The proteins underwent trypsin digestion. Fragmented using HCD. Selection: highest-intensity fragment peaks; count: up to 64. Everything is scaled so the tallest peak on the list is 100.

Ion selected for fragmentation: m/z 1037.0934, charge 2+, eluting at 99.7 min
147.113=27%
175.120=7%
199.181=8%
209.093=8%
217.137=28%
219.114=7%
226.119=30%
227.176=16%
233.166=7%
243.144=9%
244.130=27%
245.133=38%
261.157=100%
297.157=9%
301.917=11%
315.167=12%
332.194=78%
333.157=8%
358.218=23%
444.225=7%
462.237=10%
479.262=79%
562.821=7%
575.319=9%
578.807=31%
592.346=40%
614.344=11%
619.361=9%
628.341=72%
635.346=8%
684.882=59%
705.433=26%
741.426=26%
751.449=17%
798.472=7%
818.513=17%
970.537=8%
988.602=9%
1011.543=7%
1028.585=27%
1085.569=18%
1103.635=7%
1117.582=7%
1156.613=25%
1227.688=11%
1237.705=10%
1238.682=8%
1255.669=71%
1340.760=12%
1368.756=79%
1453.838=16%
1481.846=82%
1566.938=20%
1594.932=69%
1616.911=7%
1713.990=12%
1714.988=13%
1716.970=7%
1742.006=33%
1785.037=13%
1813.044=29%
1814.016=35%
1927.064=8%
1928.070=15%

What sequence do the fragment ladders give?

Precursor m/z 1037.0934 at 2+ works out to 2072.172 Da neutral mass.

y series, C-terminal end first, starting from the mass of water plus a proton (19.018):
y1 147.113: +128.095 = K
y2 261.157: +114.044 = N
y3 332.194: +71.037 = A
y4 479.262: +147.068 = F
y5 592.346: +113.084 = L/I
y6 705.433: +113.087 = L/I
y7 818.513: +113.080 = L/I
y ion 1103.635: +285.122 = an unassigned stretch
Between the last y ion and the whole peptide (MH+): 969.54 = an unassigned stretch

We read the b series from the N-terminus, starting from a proton (1.007):
b2 245.133: +244.126 = a gap that could be F + P, or L/I + M
b3 358.218: +113.085 = L/I
b ion 970.537: +612.319 = an unassigned stretch
b ion 1085.569: +115.032 = D
b ion 1156.613: +71.044 = A
b ion 1255.669: +99.056 = V
b ion 1368.756: +113.087 = L/I
b ion 1481.846: +113.090 = L/I
b ion 1594.932: +113.086 = L/I
b ion 1742.006: +147.074 = F
b ion 1813.044: +71.038 = A
Last b ion to MH+ minus water: 242.12 = a gap that could be E + L/I, or K + N

Putting the steps together: {244.126}L{612.319}DAVLLLFANK. This is not a full sequence. Read L as L or I.

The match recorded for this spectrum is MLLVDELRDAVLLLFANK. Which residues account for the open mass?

ML weighs 244.125, for the gap of 244.126.
VDELR weighs 612.323, for the gap of 612.319.
The whole peptide comes to 2072.170 Da, against 2072.172 measured.

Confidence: 99%
Peak labels: 147.113 (y1), 199.181 (int(LL-CO)), 217.137 (a2), 219.114 (int(FA)), 227.176 (int(LL)), 243.144 (y2-H2O), 244.130 (y2-NH3), 245.133 (b2), 261.157 (y2), 315.167 (y3-NH3), 332.194 (y3), 333.157 (int(FAN)), 358.218 (b3), 462.237 (y4-NH3), 479.262 (y4), 575.319 (y5-NH3), 578.807 (b10²⁺), 592.346 (y5), 628.341 (b11²⁺), 684.882 (b12²⁺), 705.433 (y6), 741.426 (b13²⁺), 751.449 (y13²⁺), 818.513 (y7), 970.537 (b8), 1028.585 (precursor-NH3²⁺), 1085.569 (b9), 1103.635 (y10), 1156.613 (b10), 1255.669 (b11), 1340.760 (a12), 1368.756 (b12), 1481.846 (b13), 1566.938 (a14), 1594.932 (b14), 1616.911 (y14), 1742.006 (b15), 1785.037 (a16), 1813.044 (b16), 1927.064 (b17), 1928.070 (b17 M+1)